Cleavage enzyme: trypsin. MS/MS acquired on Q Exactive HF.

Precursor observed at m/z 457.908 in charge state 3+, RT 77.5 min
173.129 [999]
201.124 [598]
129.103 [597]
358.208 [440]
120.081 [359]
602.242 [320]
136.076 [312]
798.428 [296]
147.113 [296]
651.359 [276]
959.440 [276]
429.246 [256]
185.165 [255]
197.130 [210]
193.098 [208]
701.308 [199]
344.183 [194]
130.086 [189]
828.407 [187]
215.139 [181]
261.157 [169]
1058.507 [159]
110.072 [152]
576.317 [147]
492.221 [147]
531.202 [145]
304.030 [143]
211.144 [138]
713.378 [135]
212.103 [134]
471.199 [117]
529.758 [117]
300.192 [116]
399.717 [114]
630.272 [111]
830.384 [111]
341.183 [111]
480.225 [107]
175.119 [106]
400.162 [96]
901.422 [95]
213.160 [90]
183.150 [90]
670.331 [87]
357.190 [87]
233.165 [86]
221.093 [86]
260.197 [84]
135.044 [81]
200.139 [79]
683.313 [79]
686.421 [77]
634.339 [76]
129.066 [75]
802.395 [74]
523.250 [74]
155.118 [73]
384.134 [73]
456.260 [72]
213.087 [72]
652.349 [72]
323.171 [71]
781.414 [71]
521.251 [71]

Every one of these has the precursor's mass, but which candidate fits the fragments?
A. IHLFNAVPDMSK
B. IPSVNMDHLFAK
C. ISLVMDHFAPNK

C fits best. Matched b and y ions: 1 for A, 2 for B and 13 for C.

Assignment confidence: almost certain
What each peak is: immonium H (110.072), immonium F (120.081), y1-H2O (129.103), y1-NH3 (130.086), y1 (147.113), a2 (173.129), internal LV-CO (185.165), b2 (201.124), internal PN (212.103), internal LV (213.160), y2 (261.157), internal SLV (300.192), y3-NH3 (341.183), y6++ (357.190), y3 (358.208), internal MDH (384.134), internal DHF (400.162), y4 (429.246), internal DHFA (471.199), y8++ (480.225), y9-NH3++ (521.251), y9++ (529.758), internal MDHF (531.202), y5 (576.317), y6 (713.378), y7 (828.407), y8 (959.440), y9 (1058.507)